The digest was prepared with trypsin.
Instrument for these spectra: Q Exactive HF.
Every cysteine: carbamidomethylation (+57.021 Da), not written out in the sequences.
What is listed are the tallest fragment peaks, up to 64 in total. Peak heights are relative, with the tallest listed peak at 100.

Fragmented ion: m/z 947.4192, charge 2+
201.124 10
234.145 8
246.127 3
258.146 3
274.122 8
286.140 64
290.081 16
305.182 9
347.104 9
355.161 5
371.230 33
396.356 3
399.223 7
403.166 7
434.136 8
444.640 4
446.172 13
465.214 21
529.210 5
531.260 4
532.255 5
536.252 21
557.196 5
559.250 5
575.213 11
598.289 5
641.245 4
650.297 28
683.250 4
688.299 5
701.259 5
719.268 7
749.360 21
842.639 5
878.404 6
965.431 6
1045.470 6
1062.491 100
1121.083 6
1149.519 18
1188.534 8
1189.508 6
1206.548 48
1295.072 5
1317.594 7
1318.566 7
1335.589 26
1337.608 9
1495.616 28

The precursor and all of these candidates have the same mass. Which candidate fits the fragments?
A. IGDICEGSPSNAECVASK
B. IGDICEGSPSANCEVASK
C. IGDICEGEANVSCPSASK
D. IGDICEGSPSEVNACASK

D

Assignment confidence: very strong
Peak annotations:
1062.491: y10
286.140: b3
1206.548: y12
371.230: a4
1495.616: y14
650.297: y6
1335.589: y13
749.360: y7
536.252: y5
465.214: y4
1149.519: y11
290.081: int. CE
446.172: int. GDIC
347.104: int. CEG
305.182: y3
234.145: y2
1188.534: y12-H2O
274.122: int. IC
434.136: int. CEGS
1318.566: y13-NH3
403.166: int. ICE
399.223: b4
1317.594: y13-H2O
878.404: y8
1045.470: y10-NH3
1189.508: y12-NH3
965.431: y9
559.250: b5
688.299: b6
531.260: a5
246.127: int. IC-CO
258.146: a3